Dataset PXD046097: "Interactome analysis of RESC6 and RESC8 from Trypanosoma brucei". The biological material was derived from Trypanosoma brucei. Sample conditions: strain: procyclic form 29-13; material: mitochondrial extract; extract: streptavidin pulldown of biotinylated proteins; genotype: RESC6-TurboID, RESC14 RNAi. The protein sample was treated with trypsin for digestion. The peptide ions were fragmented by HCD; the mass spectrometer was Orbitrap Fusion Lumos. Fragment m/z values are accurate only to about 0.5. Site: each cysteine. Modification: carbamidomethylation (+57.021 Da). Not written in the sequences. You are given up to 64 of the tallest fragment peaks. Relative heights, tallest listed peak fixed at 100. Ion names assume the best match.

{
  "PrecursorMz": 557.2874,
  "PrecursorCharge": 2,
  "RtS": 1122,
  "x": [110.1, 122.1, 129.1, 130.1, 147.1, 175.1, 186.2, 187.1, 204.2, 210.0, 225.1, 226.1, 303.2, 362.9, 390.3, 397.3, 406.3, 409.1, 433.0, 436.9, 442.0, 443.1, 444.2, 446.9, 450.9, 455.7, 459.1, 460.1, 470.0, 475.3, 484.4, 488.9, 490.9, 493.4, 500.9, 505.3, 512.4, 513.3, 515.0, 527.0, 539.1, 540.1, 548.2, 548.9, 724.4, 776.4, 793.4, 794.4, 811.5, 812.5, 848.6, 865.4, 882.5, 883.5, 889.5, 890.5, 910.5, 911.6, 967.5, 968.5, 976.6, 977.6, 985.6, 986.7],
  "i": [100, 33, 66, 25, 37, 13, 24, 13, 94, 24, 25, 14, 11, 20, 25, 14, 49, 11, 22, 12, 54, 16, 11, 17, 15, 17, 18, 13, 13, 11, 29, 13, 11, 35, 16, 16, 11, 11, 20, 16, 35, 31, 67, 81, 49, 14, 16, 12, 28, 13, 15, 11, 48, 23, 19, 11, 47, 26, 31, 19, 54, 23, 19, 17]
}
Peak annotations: 147.1 -> y1 | 204.2 -> y2 | 303.2 -> y3 | 390.3 -> y4 | 505.3 -> y5 | 776.4 -> y7 | 889.5 -> y8 | 976.6 -> y9 | 488.9 -> y9²⁺ | 225.1 -> b2 | 724.4 -> b6 | 362.9 -> b6²⁺ | 811.5 -> b7 | 406.3 -> b7²⁺ | 910.5 -> b8 | 967.5 -> b9 | 129.1 -> y1-H2O | 186.2 -> y2-H2O | 793.4 -> b7-H2O | 548.2 -> prec-H2O²⁺ | 812.5 -> b7 isotope | 890.5 -> y8 isotope | 911.6 -> b8 isotope | 968.5 -> b9 isotope | 977.6 -> y9 isotope
Top candidate: HSIRDDSVGK
Certainty: 99%
Modified residues: none
Calculated monoisotopic mass: 1112.5574 Da
Error: +2.5 ppm
Intensity explained: 47%
Residues the ladder does not order: R4-D5